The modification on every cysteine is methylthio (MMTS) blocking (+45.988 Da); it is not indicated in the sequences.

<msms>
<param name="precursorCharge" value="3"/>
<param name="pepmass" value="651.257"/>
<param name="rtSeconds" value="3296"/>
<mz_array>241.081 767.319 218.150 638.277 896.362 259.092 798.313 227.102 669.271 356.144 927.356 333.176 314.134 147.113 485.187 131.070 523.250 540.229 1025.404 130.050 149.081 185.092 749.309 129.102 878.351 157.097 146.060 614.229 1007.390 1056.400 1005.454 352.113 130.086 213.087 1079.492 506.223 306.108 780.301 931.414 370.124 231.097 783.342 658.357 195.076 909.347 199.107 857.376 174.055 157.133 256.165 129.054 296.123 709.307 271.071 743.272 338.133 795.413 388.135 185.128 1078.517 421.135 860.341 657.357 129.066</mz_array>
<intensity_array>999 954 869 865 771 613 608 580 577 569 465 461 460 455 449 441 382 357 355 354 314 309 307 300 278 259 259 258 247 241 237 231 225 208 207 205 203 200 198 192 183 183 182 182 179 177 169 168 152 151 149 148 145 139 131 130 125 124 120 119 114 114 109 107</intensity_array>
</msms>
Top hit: SPEPEEEEEEEDW(+3.99)DAK [likely, 75%]; PSEPEEEEEEEDW(+3.99)DAK [long shot, 15%]
The order of two neighbouring residues is in doubt.
Observed mass: 1950.749 Da
Fragment ions for the leading candidate:
| m/z | ion |
|---|---|
| 129.10 | y(1)-H2O |
| 130.09 | y(1)-NH3 |
| 147.11 | y(1) |
| 157.10 | a(2) |
| 185.09 | b(2) |
| 199.11 | int. PE-CO |
| 218.15 | y(2) |
| 227.10 | int. PE |
| 231.10 | int. EE-CO |
| 241.08 | int. EE-H2O |
| 259.09 | int. EE |
| 296.12 | b(3)-H2O |
| 306.11 | int. DW(+3.99) |
| 314.13 | b(3) |
| 333.18 | y(3) |
| 338.13 | int. EPE-H2O |
| 356.14 | int. EPE |
| 370.12 | int. EEE-H2O |
| 388.14 | int. EEE |
| 421.14 | int. DW(+3.99)D |
| 485.19 | int. EPEE |
| 506.22 | y(4)-NH3 |
| 523.25 | y(4) |
| 540.23 | b(5) |
| 614.23 | int. PEEEE |
| 638.28 | y(5) |
| 669.27 | b(6) |
| 743.27 | int. PEEEEE |
| 749.31 | y(6)-H2O |
| 767.32 | y(6) |
| 780.30 | b(7)-H2O |
| 798.31 | b(7) |
| 878.35 | y(7)-H2O |
| 896.36 | y(7) |
| 909.35 | b(8)-H2O |
| 927.36 | b(8) |
| 1007.39 | y(8)-H2O |
| 1025.40 | y(8) |
| 1056.40 | b(9) |

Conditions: Sample organism: Marchantia polymorpha. Digestion enzyme: trypsin. The measurements used Orbitrap Exploris 480 as the mass spectrometer and HCD for fragmentation.